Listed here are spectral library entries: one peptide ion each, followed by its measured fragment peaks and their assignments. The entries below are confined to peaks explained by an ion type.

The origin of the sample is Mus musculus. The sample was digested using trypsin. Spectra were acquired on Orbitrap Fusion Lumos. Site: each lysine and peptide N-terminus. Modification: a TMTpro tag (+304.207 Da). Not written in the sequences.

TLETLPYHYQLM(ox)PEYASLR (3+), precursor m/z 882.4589
110.071 100 immonium H
136.075 10 immonium Y
175.119 26 y1
227.103 8 internal PE
233.129 11 internal PY-CO
261.123 7 internal PY
273.134 13 internal YH-CO
301.130 19 internal YH
305.214 13 whole tag
358.209 6 y3-NH3
398.182 10 internal PYH
406.262 15 b1
446.273 7 y4
519.346 23 b2
609.338 19 y5
620.398 5 a3
648.389 41 b3
731.428 17 b4-H2O
749.437 67 b4
834.527 18 a5
835.432 54 y7
844.508 18 b5-H2O
862.521 90 b5
918.469 38 y8-CH4SO
982.465 10 y8
1031.551 23 y9-CH4SO
1094.641 9 a7
1122.635 33 b7
1159.612 36 y10-CH4SO
1223.608 8 y10
1231.699 14 a8
1259.698 23 b8
1322.676 50 y11-CH4SO
1386.666 11 y11
1422.760 13 b9
1459.733 23 y12-CH4SO
1550.822 20 b10
1719.844 22 y14-CH4SO
How sure: near certain, 99%